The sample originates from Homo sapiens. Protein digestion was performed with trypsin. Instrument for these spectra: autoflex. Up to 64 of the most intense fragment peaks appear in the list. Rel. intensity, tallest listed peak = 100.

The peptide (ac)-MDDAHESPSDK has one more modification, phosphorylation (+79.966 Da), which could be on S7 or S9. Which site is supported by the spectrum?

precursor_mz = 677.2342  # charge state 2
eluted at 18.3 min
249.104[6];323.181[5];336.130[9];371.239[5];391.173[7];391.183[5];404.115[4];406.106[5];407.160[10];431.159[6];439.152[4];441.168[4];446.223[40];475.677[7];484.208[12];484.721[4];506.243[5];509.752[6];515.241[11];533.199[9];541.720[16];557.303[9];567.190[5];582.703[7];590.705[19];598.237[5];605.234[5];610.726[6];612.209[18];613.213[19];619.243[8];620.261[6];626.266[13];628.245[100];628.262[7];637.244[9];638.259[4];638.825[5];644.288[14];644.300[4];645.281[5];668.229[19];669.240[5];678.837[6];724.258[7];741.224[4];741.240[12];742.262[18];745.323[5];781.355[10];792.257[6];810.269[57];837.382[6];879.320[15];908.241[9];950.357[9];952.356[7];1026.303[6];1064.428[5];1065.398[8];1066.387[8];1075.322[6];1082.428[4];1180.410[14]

A modification at S7 accounts for y4 at 446.223 and b7 at 908.241, whereas one at S9 does not. S7 is the site: (ac)-MDDAHES(ph)PSDK.

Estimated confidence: 99%
Explained peaks: y7-H3PO4^2 = 391.17; b3 = 404.12; y7-H2O^2 = 431.16; internal-DDAH = 439.15; y4 = 446.22; y8^2 = 475.68; y9-H3PO4^2 = 484.21; y5-H3PO4 = 515.24; y9^2 = 533.20; y10-H3PO4^2 = 541.72; y10^2 = 590.71; b5 = 612.21; y5 = 613.21; precursor-H3PO4^2 = 628.25; y6-H3PO4 = 644.29; precursor-H2O^2 = 668.23; y6-H2O = 724.26; b6 = 741.24; y6 = 742.26; y7-H3PO4 = 781.36; b7-H3PO4 = 810.27; y7 = 879.32; b7 = 908.24; y8 = 950.36; y9 = 1065.40; y10-H3PO4 = 1082.43; y10 = 1180.41